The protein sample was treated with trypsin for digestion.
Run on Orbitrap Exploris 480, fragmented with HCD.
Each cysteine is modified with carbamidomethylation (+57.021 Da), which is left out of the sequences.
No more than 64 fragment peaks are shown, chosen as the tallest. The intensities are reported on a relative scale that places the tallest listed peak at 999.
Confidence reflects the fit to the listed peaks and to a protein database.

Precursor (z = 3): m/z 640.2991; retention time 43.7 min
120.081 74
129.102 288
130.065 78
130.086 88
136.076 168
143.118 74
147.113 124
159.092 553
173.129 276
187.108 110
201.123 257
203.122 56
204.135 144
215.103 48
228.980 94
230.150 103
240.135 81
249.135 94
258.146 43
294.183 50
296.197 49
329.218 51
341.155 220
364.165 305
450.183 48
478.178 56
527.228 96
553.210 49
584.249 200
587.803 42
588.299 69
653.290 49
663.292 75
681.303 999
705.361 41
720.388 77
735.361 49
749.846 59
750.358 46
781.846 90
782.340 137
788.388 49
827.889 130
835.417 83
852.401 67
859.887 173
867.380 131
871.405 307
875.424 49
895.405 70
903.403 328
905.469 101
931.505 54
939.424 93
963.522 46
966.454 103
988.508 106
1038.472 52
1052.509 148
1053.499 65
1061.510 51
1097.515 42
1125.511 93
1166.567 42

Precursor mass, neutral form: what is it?
1917.875 Da, which is the difference m/z − 1.00728 multiplied by 3.

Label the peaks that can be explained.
{"imm. F": 120.08, "y1-H2O": 129.10, "y1-NH3": 130.09, "imm. Y": 136.08, "y1": 147.11, "imm. W": 159.09, "a2": 173.13, "y2-NH3": 187.11, "b2": 201.12, "y2": 204.14, "int SAV-H2O": 240.14, "int SAV": 258.15, "y6++": 341.16, "y3": 364.17, "int PGYC": 478.18, "y4": 527.23, "y5": 584.25, "y6": 681.30, "y15-CH4SO++": 827.89, "y15++": 859.89, "y7": 867.38, "y16-CH4SO++": 871.41, "y16++": 903.40, "b9": 905.47, "b10-CH4SO": 988.51, "b10": 1052.51}

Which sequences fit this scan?
ISAVSKDFGM[Oxidation]WPGYCGK (0.99)

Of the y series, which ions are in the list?
y1, y2, y3, y4, y5, y6, y7, y15 and y16.

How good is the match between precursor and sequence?
The calculated value is m/z 640.2991, and the resulting error is +0.1 ppm.

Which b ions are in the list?
b2, b9 and b10.

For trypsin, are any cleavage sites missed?
Missed sites: 1, after K6.